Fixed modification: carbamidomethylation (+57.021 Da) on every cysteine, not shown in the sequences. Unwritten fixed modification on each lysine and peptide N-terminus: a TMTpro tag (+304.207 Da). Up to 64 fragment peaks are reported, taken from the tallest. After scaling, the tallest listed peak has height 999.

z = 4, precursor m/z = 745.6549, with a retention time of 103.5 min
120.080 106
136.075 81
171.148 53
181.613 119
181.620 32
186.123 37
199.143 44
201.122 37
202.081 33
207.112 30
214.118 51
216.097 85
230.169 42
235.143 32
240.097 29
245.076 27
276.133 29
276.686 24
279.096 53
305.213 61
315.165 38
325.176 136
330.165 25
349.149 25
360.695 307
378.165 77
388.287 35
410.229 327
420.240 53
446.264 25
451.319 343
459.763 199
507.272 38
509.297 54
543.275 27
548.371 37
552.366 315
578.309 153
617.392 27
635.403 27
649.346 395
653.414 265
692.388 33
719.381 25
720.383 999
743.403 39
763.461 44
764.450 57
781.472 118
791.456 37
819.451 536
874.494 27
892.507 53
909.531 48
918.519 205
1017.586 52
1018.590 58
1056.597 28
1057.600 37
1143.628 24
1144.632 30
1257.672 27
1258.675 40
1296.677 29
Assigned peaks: 120.080: Imm-F, 136.075: Imm-Y, 171.148: internal-VV-CO, 186.123: internal-NV-CO, 199.143: internal-VV, 202.081: internal-NS, 214.118: internal-NV, 216.097: internal-TN, 276.133: internal-FQ, 276.686: y2²⁺, 279.096: internal-YD, 305.213: cleaved tag, 315.165: internal-TNV, 330.165: internal-DIT, 349.149: internal-NSF, 378.165: internal-VYD, 420.240: b1, 446.264: y5-H2O²⁺, 451.319: y1, 507.272: b2, 552.366: y2, 578.309: b3, 635.403: y3-H2O, 649.346: b4, 653.414: y3, 692.388: a5, 720.383: b5, 763.461: y4-H2O, 764.450: y4-NH3, 781.472: y4, 791.456: a6, 819.451: b6, 892.507: y5-NH3, 909.531: y5, 918.519: b7, 1017.586: b8, 1018.590: b8 13C, 1056.597: y6, 1057.600: y6 13C, 1143.628: y7, 1144.632: y7 13C, 1257.672: y8, 1258.675: y8 13C
Top hit: DSAAAVVVYDITNVNSFQQTTK, probability 0.99
Calculated mass: 2978.5846 Da; Share of listed intensity explained: 75%; Cleavages seen: 16 of 21; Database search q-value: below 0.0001; Order not shown by the fragments: Y9-V14

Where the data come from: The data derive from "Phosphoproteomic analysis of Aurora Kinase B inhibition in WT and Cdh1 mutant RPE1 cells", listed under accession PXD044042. The specimen is from Homo sapiens. Recorded for this sample: strain: RPE1; material: cells; tmt mix: wild type and Cdh1 mutant, barasertib and untreated. The protease used was trypsin. The instrument was Orbitrap Eclipse, and the fragmentation method was HCD.